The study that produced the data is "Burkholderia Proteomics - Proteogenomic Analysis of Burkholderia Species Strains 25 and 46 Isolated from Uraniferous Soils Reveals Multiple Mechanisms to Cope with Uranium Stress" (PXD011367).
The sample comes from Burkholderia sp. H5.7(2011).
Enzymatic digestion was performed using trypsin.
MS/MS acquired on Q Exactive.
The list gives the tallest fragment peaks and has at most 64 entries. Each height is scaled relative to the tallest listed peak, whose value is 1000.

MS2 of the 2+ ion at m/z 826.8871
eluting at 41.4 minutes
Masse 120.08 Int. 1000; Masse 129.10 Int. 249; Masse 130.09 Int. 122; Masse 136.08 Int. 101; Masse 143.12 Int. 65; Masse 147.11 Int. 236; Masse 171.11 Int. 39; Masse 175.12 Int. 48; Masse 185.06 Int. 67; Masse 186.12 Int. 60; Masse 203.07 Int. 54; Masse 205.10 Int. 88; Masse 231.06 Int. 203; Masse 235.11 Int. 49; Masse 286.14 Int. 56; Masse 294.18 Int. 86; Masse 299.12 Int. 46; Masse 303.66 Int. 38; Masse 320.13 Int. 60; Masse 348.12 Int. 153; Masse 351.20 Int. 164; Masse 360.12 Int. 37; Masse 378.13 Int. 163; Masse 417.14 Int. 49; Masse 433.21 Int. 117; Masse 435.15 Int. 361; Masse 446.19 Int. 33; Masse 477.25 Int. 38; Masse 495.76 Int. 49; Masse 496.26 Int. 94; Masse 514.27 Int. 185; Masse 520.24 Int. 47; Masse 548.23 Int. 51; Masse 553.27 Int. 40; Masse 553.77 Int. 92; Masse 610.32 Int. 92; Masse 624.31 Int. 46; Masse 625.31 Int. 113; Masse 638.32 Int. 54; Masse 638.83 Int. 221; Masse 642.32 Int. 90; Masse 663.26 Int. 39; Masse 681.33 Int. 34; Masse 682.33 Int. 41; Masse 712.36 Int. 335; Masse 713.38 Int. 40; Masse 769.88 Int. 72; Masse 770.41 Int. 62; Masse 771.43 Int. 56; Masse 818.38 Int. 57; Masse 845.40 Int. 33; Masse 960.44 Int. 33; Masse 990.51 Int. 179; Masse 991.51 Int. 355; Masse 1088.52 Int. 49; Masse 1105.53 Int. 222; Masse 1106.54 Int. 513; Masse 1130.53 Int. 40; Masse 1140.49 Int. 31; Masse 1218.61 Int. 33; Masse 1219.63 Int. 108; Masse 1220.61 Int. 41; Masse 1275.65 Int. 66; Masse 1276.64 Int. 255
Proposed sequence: DDFGLDYGKQYGFK
Match confidence: very strong, 99%
Other possibilities: none found
Monoisotopic mass: 1651.7518 Da
Mass error: +4.7 ppm
Neutral mass: 1651.760 Da
Peak assignments: imm. F = 120.08; y1-H2O = 129.10; y1-NH3 = 130.09; imm. Y = 136.08; int(GL-CO) = 143.12; y1 = 147.11; int(GL) = 171.11; int(GK) = 186.12; a2 = 203.07; int(FG) = 205.10; b2 = 231.06; int(GLD) = 286.14; y2 = 294.18; y3 = 351.20; b3-H2O = 360.12; b3 = 378.13; b4-H2O = 417.14; int(DFGL) = 433.21; b4 = 435.15; int(YGKQ) = 477.25; y8^2 = 495.76; y4 = 514.27; a5 = 520.24; b5 = 548.23; y9^2 = 553.27; y5-NH3 = 625.31; y11^2 = 638.32; y5 = 642.32; b6 = 663.26; y6 = 770.41; y8 = 990.51; y9-NH3 = 1088.52; y9 = 1105.53; y10 = 1218.61; y11 = 1275.65